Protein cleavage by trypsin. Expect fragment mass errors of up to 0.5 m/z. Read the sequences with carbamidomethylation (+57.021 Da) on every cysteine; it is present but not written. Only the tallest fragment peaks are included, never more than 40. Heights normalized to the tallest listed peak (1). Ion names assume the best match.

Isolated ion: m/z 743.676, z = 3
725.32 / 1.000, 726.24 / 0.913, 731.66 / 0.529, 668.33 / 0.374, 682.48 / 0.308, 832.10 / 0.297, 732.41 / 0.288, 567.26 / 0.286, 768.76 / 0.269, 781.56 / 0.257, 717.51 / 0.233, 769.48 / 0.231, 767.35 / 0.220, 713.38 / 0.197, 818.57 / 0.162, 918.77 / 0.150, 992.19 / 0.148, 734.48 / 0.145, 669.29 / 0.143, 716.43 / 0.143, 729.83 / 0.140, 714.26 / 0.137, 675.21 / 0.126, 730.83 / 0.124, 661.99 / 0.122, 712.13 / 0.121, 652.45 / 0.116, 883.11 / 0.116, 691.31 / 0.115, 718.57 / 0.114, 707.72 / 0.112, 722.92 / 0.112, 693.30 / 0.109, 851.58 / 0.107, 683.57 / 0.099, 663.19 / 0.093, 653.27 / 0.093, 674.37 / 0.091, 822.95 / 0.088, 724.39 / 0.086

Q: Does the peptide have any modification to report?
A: No reportable modification.

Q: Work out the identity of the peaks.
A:
y5+ 567.26
y6+ 668.33
y7+ 767.35
y13++ 712.13
y16++ 818.57
y17++ 883.11
y18++ 918.77
y19++ 992.19
b6+ 693.30
b13++ 682.48
b15++ 781.56
b16++ 832.10
b14++ or y14-H2O++ 731.66
y6+ 13C 669.29

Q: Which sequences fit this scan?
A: DMFAEVGGVDRADVVTGYDGR
Match confidence: near certain